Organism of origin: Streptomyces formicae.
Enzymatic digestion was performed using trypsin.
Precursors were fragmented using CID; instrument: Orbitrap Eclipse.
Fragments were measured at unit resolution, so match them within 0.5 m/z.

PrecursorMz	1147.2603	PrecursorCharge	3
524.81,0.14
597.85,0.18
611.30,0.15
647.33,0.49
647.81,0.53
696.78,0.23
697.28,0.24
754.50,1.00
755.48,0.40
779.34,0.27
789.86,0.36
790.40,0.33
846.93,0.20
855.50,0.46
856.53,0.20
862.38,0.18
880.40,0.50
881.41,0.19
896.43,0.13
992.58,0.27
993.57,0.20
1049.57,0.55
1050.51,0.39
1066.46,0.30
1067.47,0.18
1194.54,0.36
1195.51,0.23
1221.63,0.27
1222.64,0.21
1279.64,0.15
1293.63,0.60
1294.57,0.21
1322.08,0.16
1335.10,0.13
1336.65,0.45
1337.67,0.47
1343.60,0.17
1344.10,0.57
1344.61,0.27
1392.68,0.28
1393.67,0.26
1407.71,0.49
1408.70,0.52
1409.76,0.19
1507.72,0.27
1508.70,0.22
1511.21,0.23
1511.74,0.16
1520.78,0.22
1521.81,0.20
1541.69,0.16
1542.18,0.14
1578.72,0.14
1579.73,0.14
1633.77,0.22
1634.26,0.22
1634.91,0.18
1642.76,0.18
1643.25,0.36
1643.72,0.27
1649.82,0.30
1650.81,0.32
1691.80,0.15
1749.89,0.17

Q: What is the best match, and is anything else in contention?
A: [+304.2071]-DTEETWQVVDALVEIADATGHTPAQVALR [0.99]

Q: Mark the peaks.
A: 611.30 (y12^2), 647.33 (b8^2), 754.50 (y7), 755.48 (y7 M+1), 779.34 (b4), 855.50 (y8), 856.53 (y8 M+1), 862.38 (b5-H2O), 880.40 (b5), 881.41 (b5 M+1), 992.58 (y9), 993.57 (y9 M+1), 1049.57 (y10), 1050.51 (y10 M+1), 1066.46 (b6), 1067.47 (b6 M+1), 1194.54 (b7), 1195.51 (b7 M+1), 1221.63 (y12), 1222.64 (y12 M+1), 1293.63 (b8), 1294.57 (b8 M+1), 1335.10 (b22-NH3^2 or b22-H2O^2), 1336.65 (y13), 1337.67 (y13 M+1), 1344.10 (b22^2), 1392.68 (b9), 1393.67 (b9 M+1), 1407.71 (y14), 1408.70 (y14 M+1), 1507.72 (b10), 1508.70 (b10 M+1), 1511.21 (y28^2), 1520.78 (y15), 1521.81 (y15 M+1), 1541.69 (b26^2), 1578.72 (b11), 1579.73 (b11 M+1), 1633.77 (b28^2), 1649.82 (y16), 1650.81 (y16 M+1), 1691.80 (b12)

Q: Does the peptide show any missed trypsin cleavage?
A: None were missed.

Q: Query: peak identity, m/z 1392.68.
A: The peak at m/z 1392.68 belongs to b9, i.e. the first 9 residues (DTEETWQVV), charge 1+.

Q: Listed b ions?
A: b4, b5, b6, b7, b8, b9, b10, b11, b12, b22, b26 and b28.

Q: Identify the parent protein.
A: L-fuco-beta-pyranose dehydrogenase (KY5_6304c, A0A291QIB2), residues 237 to 265.